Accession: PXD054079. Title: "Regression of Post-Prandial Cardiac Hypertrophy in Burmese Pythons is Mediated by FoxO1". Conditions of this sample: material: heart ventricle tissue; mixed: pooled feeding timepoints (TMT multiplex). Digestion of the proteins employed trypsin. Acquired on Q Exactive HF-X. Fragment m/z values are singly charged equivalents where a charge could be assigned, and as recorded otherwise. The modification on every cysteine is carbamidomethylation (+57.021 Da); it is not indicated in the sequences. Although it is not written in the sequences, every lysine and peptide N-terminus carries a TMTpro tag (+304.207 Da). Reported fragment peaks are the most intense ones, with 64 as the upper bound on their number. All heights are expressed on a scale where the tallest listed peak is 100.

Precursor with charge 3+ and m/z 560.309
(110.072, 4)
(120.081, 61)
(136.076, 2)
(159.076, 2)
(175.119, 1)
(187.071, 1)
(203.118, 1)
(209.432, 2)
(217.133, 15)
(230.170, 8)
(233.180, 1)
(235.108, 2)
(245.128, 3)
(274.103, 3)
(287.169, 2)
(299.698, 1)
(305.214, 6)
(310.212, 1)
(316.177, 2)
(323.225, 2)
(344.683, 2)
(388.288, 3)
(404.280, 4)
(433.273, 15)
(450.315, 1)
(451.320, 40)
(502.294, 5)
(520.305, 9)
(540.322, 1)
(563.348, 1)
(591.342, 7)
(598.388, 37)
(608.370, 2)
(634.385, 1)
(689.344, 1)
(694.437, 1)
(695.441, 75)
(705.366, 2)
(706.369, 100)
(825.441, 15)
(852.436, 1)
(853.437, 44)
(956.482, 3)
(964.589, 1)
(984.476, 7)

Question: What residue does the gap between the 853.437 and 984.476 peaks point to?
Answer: Taking the difference yields 131.039, in agreement with methionine (M), residue mass 131.040.

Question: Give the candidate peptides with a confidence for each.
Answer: QSADFMPFK
Confidence: confident, 99%

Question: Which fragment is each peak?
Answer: {"immonium F": 120.081, "int. SA": 159.076, "int. AD": 187.071, "int. PF-28": 217.133, "int. PF": 245.128, "int. SAD": 274.103, "y2^2+": 299.698, "whole tag": 305.214, "b1": 433.273, "y1": 451.320, "b2-18": 502.294, "b2": 520.305, "a3": 563.348, "b3": 591.342, "y2": 598.388, "b4-17": 689.344, "y3": 695.441, "b4": 706.369, "a5": 825.441, "b5": 853.437, "a6": 956.482, "b6": 984.476}

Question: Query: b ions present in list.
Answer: b1, b2, b3, b4, b5 and b6.